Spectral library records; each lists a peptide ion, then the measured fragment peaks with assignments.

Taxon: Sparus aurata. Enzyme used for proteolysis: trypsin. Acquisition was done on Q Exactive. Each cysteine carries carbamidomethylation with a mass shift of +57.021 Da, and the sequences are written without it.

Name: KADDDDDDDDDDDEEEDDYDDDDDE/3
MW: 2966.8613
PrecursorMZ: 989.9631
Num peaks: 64
204.086 119
231.060 762
233.128 111
241.081 283
245.075 357 y2-H2O
251.101 291
263.085 489 y2
279.096 170
282.893 179
306.144 255
315.165 150 b3
328.077 164
346.086 470 DDD internal
360.102 260 y3-H2O
394.122 143 DDY internal
404.228 222
430.191 161 b4
442.024 188
443.102 224
461.112 308 DDDD internal
464.211 129
509.149 238 DDYD internal
545.218 225 b5
558.130 174
576.141 247
657.352 215
660.244 120 b6
691.376 119
705.184 152 y6-H2O
719.378 999
723.197 114 y6
739.203 149
757.835 142
758.336 143
758.839 158
775.271 362 b7
779.407 111
785.825 193
801.855 125
843.436 129
859.879 115
890.298 392 b8
892.400 122
973.460 208
1005.318 448 b9
1066.471 262
1102.340 117 b10-H2O
1120.353 224 b10
1153.501 283
1235.376 220 b11
1254.548 356
1350.401 293 b12
1375.922 118
1465.421 201 b13
1466.424 226 b13 13C
1514.663 854
1515.666 928
1594.465 158 b14
1595.466 231 b14 13C
1601.693 187
1723.501 186 b15
1768.123 233
2051.721 124
2405.753 132
Estimated confidence: firm

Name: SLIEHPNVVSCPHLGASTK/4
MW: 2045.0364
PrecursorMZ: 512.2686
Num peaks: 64
147.112 206 y1
159.076 106 AS internal
159.091 71
167.081 36
173.128 999 a2
175.118 54
186.123 59 NV-CO internal
187.070 32
191.117 67
197.128 29
199.180 31
200.138 39
201.123 179 b2
207.112 37
207.123 43 HP-CO internal
212.102 232 PN internal
214.118 36 NV internal
215.138 47 IE-CO internal
221.102 54
231.112 47
235.118 90 HP internal
243.133 29 IE internal
248.159 59 y2
249.097 92 EH-H2O internal
251.149 40 HL internal
267.107 125 EH internal
295.102 44
311.170 154 PNV internal
335.190 31 y3
338.181 45
362.180 41 IEH-H2O internal
380.191 218 IEH internal
388.218 31 y4-H2O
399.233 199
404.214 137
405.725 62 y8^2+
410.239 39 PNVV internal
436.220 40
463.249 107 y5
484.322 135
489.584 33 y14^3+
493.243 38
529.263 59
535.269 70 y15^3+
535.604 89 y15^3+ 13C
564.278 41
575.268 38
576.333 113 y6
578.791 36 y11^2+
615.978 100 y17^3+
621.804 29
628.324 34 y12^2+
690.352 48
710.367 32
713.392 50 y7
733.872 148 y14^2+
766.336 29
807.422 97
810.444 194 y8
913.400 42
970.477 37 y9
1057.506 175 y10
1156.575 95 y11
1255.640 29 y12
Estimated confidence: firm